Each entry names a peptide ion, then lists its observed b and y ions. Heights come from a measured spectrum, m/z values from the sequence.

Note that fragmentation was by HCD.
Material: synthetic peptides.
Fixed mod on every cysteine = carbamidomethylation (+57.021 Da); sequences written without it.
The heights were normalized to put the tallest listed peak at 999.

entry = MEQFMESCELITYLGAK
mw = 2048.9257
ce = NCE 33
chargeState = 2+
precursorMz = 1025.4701
# m/z (Th)	norm. int.	annotation
1661.7914	120	y14
1514.7229	300	y13
1383.6825	380	y12
1254.6399	569	y11
1167.6078	200	y10
1007.5771	160	y9
883.3325	20	b7
878.5346	190	y8
796.3004	50	b6
765.4505	280	y7
667.2578	80	b5
652.3665	749	y6
551.3188	400	y5
536.2173	290	b4
389.1489	999	b3
388.2554	380	y4
275.1714	430	y3
261.0904	470	b2
218.1499	70	y2
147.1128	100	y1

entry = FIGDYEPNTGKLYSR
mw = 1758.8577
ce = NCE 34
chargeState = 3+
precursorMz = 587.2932
# m/z (Th)	norm. int.	annotation
1164.6007	50	y10
1035.5582	809	y9
938.5054	90	y8
824.4625	130	y7
806.9019	20	y14++
750.3599	320	y13++
723.4148	170	y6
721.8492	40	y12++
666.3933	40	y5
664.3357	100	y11++
582.8040	50	y10++
538.2984	150	y4
518.2827	999	y9++
469.7563	60	y8++
433.2082	10	b4
425.2143	100	y3
412.7349	20	y7++
318.1812	20	b3
262.1510	60	y2
261.1598	140	b2
175.1190	70	y1

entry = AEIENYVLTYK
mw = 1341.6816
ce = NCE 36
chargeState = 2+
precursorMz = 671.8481
# m/z (Th)	norm. int.	annotation
1142.6093	80	y9
1029.5251	240	y8
900.4825	240	y7
786.4396	130	y6
623.3763	220	y5
557.2566	10	b5
524.3079	480	y4
411.2238	490	y3
314.1711	90	b3
310.1761	350	y2
201.0870	999	b2
147.1128	220	y1

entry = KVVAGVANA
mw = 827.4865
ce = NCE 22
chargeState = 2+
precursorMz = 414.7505
# m/z (Th)	norm. int.	annotation
739.4461	310	b8
625.4032	769	b7
554.3661	999	b6
502.2620	90	y6
455.2976	130	b5
431.2249	40	y5
398.2762	150	b4
370.2267	130	b8++
327.2391	150	b3
313.2052	190	b7++
277.6867	40	b6++
275.1350	170	y3
228.1707	40	b2
204.0979	320	y2

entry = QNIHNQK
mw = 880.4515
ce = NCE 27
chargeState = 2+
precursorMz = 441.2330
# m/z (Th)	norm. int.	annotation
753.4002	30	y6
735.3533	20	b6
639.3573	60	y5
607.2947	20	b5
526.2732	130	y4
389.2143	100	y3
377.2037	20	y6++
356.1928	999	b3
320.1823	20	y5++
275.1714	20	y2
263.6403	20	y4++
243.1088	60	b2
147.1128	80	y1

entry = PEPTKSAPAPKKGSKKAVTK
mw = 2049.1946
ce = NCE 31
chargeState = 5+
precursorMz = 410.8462
# m/z (Th)	norm. int.	annotation
946.6044	100	y9
818.5094	150	y8
749.4592	120	y15++
670.4246	480	y13++
621.8983	250	y12++
586.3797	999	y11++
576.3561	100	y17+++
546.3610	160	y5
542.6735	130	y16+++
537.8533	100	y10++
499.9752	60	y15+++
473.8058	300	y9++
470.9646	120	y14+++
447.2855	929	y13+++
440.2322	60	b9++
425.2031	60	b4
418.2660	420	y4
414.9346	50	y12+++
409.7584	140	y8++
404.7136	40	b8++
391.2556	260	y11+++
356.1872	230	b7++
347.2289	120	y3
324.1554	80	b3
320.6687	40	b6++
273.6841	80	y5++
248.1605	440	y2
227.1026	979	b2
147.1128	500	y1

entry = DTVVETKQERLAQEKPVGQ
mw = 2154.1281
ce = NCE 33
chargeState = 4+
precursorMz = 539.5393
# m/z (Th)	norm. int.	annotation
920.4998	50	y16++
878.4654	20	b15++
870.9656	300	y15++
814.4179	20	b14++
806.4443	280	y14++
785.4152	20	y7
755.9205	120	y13++
749.8966	20	b13++
691.8730	220	y12++
680.7076	40	y18+++
670.3602	60	b18+++
657.3566	60	y6
651.3531	30	b17+++
650.3488	20	b11++
647.0251	749	y17+++
627.8437	100	y11++
618.3303	10	b16+++
614.0023	999	y16+++
580.9795	220	y15+++
563.3224	60	y10++
537.9653	320	y14+++
528.3140	70	y5
504.2827	50	y13+++
451.2349	10	b8++
415.2187	30	b4
400.2191	330	y4
316.1503	80	b3
303.1663	20	y3
217.0819	609	b2
204.0979	260	y2
147.0764	529	y1